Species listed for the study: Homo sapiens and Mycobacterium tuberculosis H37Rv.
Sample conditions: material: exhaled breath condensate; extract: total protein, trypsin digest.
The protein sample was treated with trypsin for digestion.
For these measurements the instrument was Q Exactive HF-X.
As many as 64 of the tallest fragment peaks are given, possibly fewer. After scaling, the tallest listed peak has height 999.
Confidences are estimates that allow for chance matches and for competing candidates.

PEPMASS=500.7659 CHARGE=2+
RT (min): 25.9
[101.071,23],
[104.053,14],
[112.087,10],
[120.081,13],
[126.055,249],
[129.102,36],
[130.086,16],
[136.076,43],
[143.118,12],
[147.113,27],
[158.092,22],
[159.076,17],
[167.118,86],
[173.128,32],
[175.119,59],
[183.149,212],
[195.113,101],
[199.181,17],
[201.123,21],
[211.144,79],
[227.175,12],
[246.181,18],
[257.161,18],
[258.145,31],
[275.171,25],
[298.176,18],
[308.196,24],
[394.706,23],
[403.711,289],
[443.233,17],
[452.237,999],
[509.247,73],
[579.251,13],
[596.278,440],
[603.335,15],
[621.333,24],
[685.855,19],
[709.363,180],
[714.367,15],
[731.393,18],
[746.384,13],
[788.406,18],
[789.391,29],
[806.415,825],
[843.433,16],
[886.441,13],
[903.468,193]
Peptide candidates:
#1 PPPISGGGYR, 99%
Elemental formula: C45H69N13O13; Calculated monoisotopic mass: 999.5138 Da; Mass error: +3.5 ppm; Matched intensity: 86%; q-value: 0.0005; Protein: Fibrinogen beta chain (FGB, P02675); Protein positions: 63-72; Organism: Homo sapiens; Cleavage: one end was not made by the enzyme
Peak labels: 112.087 imm(R-NH3), 136.076 imm(Y), 158.092 y1-NH3, 167.118 a2, 173.128 int IS-CO, 175.119 y1, 183.149 int PI-CO, 195.113 b2, 201.123 int IS, 211.144 int PI, 258.145 int ISG, 298.176 int PIS, 308.196 int PPI, 394.706 y8-H2O²⁺, 403.711 y8²⁺, 443.233 y9-H2O²⁺, 452.237 y9²⁺, 509.247 y5, 579.251 y6-NH3, 596.278 y6, 709.363 y7, 788.406 y8-H2O, 789.391 y8-NH3, 806.415 y8, 886.441 y9-NH3, 903.468 y9